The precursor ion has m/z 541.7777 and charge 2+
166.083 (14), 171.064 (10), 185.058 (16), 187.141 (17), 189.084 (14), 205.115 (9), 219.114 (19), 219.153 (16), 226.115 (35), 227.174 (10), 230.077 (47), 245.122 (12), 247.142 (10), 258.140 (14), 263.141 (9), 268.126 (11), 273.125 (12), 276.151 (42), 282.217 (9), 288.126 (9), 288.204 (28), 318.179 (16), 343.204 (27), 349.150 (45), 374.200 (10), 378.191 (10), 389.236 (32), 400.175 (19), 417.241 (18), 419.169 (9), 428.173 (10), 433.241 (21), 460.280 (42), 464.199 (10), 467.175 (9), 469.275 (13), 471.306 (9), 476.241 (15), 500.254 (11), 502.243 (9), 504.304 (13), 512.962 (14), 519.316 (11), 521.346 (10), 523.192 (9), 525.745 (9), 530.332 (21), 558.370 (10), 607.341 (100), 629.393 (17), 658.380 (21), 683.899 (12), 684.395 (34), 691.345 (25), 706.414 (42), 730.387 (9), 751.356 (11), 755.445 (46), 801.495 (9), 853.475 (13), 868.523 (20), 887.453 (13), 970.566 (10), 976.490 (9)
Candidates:
- DGGFVFALEK (very high, 99%)
Modified residues: none
Chemical formula: C51H75N11O15
Monoisotopic mass: 1081.5444 Da
Explained intensity: 29%
Bond coverage: 6 of 9
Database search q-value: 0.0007
Neutral mass: 1081.541 Da
Specificity: one end was not made by the enzyme
Stretches of unproven order: D1-G3, E9-K10
Identified fragments: 276.151: y2 | 389.236: y3 | 460.280: y4 | 607.341: y5 | 706.414: y6 | 853.475: y7 | 230.077: b3 | 258.140: y2-H2O | 318.179: internal VFA

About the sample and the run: Sampled organism(s): Rattus norvegicus. Experimental condition: strain: Sprague-Dawley; material: liver tissue. The proteins were cleaved with trypsin. The data come from impact II.